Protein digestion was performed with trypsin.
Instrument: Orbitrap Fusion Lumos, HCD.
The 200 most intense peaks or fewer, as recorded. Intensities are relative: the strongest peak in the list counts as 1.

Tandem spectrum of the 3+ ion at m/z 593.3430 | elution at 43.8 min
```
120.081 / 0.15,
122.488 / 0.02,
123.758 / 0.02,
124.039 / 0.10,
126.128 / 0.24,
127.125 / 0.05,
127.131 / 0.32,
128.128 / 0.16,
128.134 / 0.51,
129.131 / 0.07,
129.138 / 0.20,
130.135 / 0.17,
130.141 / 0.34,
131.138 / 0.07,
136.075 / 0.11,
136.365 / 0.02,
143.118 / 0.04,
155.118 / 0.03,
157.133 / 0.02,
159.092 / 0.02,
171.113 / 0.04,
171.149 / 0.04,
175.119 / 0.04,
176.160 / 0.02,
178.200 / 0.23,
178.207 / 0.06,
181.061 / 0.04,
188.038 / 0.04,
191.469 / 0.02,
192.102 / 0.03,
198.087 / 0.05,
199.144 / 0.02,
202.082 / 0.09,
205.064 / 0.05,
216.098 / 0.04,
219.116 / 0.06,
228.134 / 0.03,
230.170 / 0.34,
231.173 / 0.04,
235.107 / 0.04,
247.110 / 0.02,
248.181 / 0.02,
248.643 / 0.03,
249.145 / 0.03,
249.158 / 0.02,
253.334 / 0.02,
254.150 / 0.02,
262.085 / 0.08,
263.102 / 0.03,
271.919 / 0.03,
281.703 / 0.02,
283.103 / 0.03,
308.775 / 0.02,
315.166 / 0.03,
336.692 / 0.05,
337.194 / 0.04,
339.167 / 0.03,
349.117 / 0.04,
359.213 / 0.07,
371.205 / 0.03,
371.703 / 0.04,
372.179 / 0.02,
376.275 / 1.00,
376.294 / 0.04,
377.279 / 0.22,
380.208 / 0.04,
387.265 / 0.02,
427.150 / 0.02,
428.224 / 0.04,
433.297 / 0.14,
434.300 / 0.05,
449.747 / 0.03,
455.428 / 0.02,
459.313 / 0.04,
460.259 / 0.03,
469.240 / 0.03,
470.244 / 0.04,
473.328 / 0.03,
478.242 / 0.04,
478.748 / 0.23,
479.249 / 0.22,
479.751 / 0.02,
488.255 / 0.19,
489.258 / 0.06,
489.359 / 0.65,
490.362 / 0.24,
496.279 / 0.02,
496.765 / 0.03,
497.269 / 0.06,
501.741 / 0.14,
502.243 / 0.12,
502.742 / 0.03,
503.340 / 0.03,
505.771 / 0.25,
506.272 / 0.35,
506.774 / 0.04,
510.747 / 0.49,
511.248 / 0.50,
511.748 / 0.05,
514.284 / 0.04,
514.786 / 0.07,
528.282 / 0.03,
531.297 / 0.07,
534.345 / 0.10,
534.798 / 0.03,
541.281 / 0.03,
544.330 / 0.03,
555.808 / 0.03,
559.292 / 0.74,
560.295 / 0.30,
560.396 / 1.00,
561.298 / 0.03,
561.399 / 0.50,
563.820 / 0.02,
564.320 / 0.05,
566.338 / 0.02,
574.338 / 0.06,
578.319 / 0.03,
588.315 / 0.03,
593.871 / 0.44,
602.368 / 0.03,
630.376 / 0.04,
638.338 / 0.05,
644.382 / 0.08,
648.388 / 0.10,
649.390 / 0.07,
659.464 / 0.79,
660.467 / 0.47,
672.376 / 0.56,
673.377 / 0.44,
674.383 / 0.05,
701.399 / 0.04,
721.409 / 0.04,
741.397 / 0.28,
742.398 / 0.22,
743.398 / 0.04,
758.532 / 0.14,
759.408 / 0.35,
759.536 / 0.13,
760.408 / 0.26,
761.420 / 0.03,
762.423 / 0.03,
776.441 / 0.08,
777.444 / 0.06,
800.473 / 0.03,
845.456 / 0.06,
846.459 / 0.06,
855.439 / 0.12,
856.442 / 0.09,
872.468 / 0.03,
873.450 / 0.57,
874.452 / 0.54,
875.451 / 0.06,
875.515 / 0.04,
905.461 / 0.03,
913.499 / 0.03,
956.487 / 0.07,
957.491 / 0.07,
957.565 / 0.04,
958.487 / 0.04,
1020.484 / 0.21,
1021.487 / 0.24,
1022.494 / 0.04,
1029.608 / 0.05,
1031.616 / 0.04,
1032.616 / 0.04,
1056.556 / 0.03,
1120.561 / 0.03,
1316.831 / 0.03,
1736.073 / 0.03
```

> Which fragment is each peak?
376.275 (y1 +K(tmt)); 489.359 (y2 +L); 560.396 (y3 +A); 659.464 (y4 +V); 758.532 (y5 +V); 359.213 (b1 +(tmt)-E); 488.255 (b2 +E); 559.292 (b3 +A); 672.376 (b4 +I); 759.408 (b5 +S); 873.450 (b6 +N); 1020.484 (b7 +M(ox)); 701.399 (y11-H2O 2+); 470.244 (b2-H2O); 541.281 (b3-H2O); 741.397 (b5-H2O); 855.439 (b6-H2O); 956.487 (b7-CH4SO); 460.259 (a2); 531.297 (a3); 644.382 (a4); 845.456 (a6); 143.118 (internal VA-CO); 171.113 (internal VA); 171.149 (internal VV-CO); 199.144 (internal VV); 202.082 (internal SN); 219.116 (internal M(ox)V-CO); 247.110 (internal M(ox)V); 262.085 (internal NM(ox)); 315.166 (internal ISN); 349.117 (internal SNM(ox)); 230.170 (whole tag); 126.128 (reporter ion); 127.125 (reporter ion); 127.131 (reporter ion); 128.128 (reporter ion); 128.134 (reporter ion); 129.131 (reporter ion); 129.138 (reporter ion); 130.135 (reporter ion); 130.141 (reporter ion); 131.138 (reporter ion); 231.173 (whole tag isotope); 377.279 (y1 isotope); 489.258 (b2 isotope); 490.362 (y2 isotope); 560.295 (b3 isotope); 561.298 (b3 2nd isotope); 561.399 (y3 isotope); 660.467 (y4 isotope); 673.377 (b4 isotope); 674.383 (b4 2nd isotope); 742.398 (b5-H2O isotope); 743.398 (b5-H2O 2nd isotope); 759.536 (y5 isotope); 760.408 (b5 isotope); 846.459 (a6 isotope); 856.442 (b6-H2O isotope); 874.452 (b6 isotope); 875.451 (b6 2nd isotope); 957.491 (b7-CH4SO isotope); 958.487 (b7-CH4SO 2nd isotope); 1021.487 (b7 isotope); 1022.494 (b7 2nd isotope)

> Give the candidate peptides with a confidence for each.
(tmt)-EEAISNM(ox)VVALK(tmt) (99%)

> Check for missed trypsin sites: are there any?
No missed sites.

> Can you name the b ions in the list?
b1, b2, b3, b4, b5, b6 and b7.

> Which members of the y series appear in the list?
y1, y2, y3, y4 and y5.